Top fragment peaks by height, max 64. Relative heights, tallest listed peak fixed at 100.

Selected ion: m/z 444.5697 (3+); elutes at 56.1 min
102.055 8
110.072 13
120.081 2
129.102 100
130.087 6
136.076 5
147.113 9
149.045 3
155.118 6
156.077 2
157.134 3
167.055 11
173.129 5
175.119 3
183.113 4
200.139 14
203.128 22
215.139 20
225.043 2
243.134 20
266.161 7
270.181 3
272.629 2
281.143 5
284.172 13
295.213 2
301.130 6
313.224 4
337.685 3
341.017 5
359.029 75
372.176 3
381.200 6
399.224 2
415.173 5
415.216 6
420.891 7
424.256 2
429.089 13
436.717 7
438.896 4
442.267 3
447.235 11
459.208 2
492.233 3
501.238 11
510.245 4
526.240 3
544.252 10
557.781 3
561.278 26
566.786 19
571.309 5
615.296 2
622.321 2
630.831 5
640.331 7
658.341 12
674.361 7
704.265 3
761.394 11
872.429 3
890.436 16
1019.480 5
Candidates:
  AKLEESLNYHK (high)
Mods: none
Elemental formula: C59H94N16O19
Precursor mass error: -0.6 ppm
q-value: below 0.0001
Species: Drosophila melanogaster
Residues whose order the peaks leave open: none
Marked peaks: 147.113 [y1], 284.172 [y2], 447.235 [y3], 561.278 [y4], 281.143 [y4^2+], 674.361 [y5], 337.685 [y5^2+], 761.394 [y6], 381.200 [y6^2+], 890.436 [y7], 1019.480 [y8], 510.245 [y8^2+], 566.786 [y9^2+], 630.831 [y10^2+], 420.891 [y10^3+], 200.139 [b2], 313.224 [b3], 442.267 [b4], 571.309 [b5], 658.341 [b6], 129.102 [y1-H2O], 130.087 [y1-NH3], 266.161 [y2-H2O], 544.252 [y4-NH3], 272.629 [y4-NH3^2+], 872.429 [y7-H2O], 436.717 [y7-H2O^2+], 501.238 [y8-H2O^2+], 557.781 [y9-H2O^2+], 622.321 [y10-NH3^2+], 183.113 [b2-NH3], 295.213 [b3-H2O], 424.256 [b4-H2O], 640.331 [b6-H2O], 438.896 [parent-NH3^3+], 215.139 [internal-LE-CO], 243.134 [internal-LE], 301.130 [internal-YH], 372.176 [internal-LEE], 415.173 [internal-NYH], 459.208 [internal-LEES], 102.055 [immonium E], 110.072 [immonium H], 136.076 [immonium Y]

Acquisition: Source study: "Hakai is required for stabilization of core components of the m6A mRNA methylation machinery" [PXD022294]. Derived from Drosophila melanogaster. Experimental condition: strain: S2R+; material: cells; genotype: control knockdown (lacZ dsRNA). Proteolytic enzyme: trypsin. Fragmentation by HCD; spectra measured on Q Exactive Plus.